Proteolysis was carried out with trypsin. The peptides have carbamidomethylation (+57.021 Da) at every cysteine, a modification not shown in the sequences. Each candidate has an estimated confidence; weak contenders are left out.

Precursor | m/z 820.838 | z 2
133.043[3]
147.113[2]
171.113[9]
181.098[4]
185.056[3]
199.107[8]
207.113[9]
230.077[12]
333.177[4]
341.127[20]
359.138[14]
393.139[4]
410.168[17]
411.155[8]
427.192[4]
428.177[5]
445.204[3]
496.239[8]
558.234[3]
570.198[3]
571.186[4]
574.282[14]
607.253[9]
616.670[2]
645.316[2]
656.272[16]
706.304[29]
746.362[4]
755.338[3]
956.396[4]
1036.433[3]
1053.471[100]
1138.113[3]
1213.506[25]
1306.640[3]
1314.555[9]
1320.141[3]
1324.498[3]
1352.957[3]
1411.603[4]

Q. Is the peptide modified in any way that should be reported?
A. Nope.

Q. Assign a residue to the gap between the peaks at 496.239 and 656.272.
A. Between the peaks lies a gap of 160.033, matching cysteine (C) with carbamidomethylation, for which the residue mass is 160.031.

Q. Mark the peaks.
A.
| m/z | ion |
|---|---|
| 147.113 | y1 +K |
| 333.177 | y3 +GE |
| 496.239 | y4 +Y |
| 656.272 | y5 +C |
| 755.338 | y6 +V |
| 1053.471 | y9 +PNS |
| 1213.506 | y10 +C |
| 607.253 | y10++ |
| 1314.555 | y11 +T |
| 1411.603 | y12 +P |
| 706.304 | y12++ |
| 230.077 | b2 +DN |
| 428.177 | b4 +PT |
| 1036.433 | y9-NH3 |
| 410.168 | b4-H2O |
| 411.155 | b4-NH3 |
| 570.198 | b5-H2O |
| 571.186 | b5-NH3 |
| 171.113 | int(PT-CO) |
| 181.098 | int(PT-H2O) |
| 199.107 | int(PT) |
| 341.127 | int(PTC-H2O) |
| 359.138 | int(PTC) |
| 558.234 | int(PNSVC) |
| 133.043 | imm C(cam) |

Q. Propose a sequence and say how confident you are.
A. DNPTCPNSVCYGEK (99%)

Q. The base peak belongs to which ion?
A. m/z 1053.471 is assigned as y9, that is, the last 9 residues (PNSVCYGEK), charge 1+.

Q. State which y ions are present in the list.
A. y1, y3, y4, y5, y6, y9, y10, y11 and y12.

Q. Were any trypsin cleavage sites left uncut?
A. Missed cleavages: none.

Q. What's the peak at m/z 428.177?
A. At m/z 428.177: b4, corresponding to the first 4 residues (DNPT), charge 1+.